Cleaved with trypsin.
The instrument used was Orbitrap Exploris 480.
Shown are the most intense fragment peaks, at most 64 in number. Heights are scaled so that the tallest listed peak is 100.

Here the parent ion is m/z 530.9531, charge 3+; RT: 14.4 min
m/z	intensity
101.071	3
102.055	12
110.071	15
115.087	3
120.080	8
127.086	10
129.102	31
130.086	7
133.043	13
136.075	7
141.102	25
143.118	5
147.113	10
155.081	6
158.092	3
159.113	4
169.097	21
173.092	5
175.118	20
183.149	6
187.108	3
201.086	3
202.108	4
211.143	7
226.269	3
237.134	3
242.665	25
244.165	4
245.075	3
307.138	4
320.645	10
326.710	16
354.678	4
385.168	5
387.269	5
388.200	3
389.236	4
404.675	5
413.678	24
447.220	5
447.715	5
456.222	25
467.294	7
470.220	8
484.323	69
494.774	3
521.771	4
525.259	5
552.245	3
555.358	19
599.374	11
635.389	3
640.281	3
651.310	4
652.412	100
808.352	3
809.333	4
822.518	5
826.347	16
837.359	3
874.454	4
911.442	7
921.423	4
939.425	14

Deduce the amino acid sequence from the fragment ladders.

The neutral mass is 1589.837 Da for the 3+ precursor at m/z 530.9531.

y series from the C-terminal end, starting value H2O + H+ (19.018):
y1 175.118: +156.100 = R
y3 387.269: +212.151 = a mass that would fit L/I + V
y4 484.323: +97.054 = P
y5 555.358: +71.035 = A
y6 652.412: +97.054 = P
y8 822.518: +170.106 = a mass that would fit A + V, or G + L/I
End of the y ladder to MH+: 768.33 = a gap (residues unknown)

The b ions, taken from the N-terminus, build up from a proton (1.007):
b(n) 388.200: +387.193 = a gap (residues unknown)
b(n) 525.259: +137.059 = H
b(n) 640.281: +115.022 = tentatively D
b(n) 826.347: +186.066 = a mass that would fit W, or A + D, or E + G
b(n) 939.425: +113.078 = L/I

b 640.281 plus y 822.518 differs from the neutral mass plus two protons by 129.05 = E
b 826.347 plus y 822.518 differs from the neutral mass plus two protons by 57.01 = G

From these steps alone: <gap 387.193>H<gap 115.022>EGLPAP<gap 212.151>R. Each L may be isoleucine.

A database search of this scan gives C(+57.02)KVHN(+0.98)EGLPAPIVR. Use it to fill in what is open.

C(+57.02)KV accounts for the 387.193 gap (calc. 387.194).
N(+0.98) accounts for the 115.022 gap (calc. 115.027).
IV accounts for the 212.151 gap (calc. 212.152).
Total: 1589.835 Da calculated, 1589.837 Da from the precursor.

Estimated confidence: 98%
Assigned peaks: y6 (652.412) | y4 (484.323) | y4^2 (242.665) | internal PA-28 (141.102) | b7^2 (413.678) | internal PA (169.097) | y1 (175.118) | y5 (555.358) | b7 (826.347) | y6^2 (326.710) | imm H (110.071) | b8 (939.425) | a1 (133.043) | imm E (102.055) | b5^2 (320.645) | b8^2 (470.220) | internal LP (211.143) | y4-17 (467.294) | a8 (911.442) | internal LP-28 (183.149) | b6^2 (385.168) | y3 (387.269) | y8 (822.518) | b7-18^2 (404.675) | b4 (525.259) | b8-18 (921.423) | internal N(+0.98)E (245.075) | y1-17 (158.092) | internal VH (237.134) | b5 (640.281) | b3 (388.200) | y6-17 (635.389)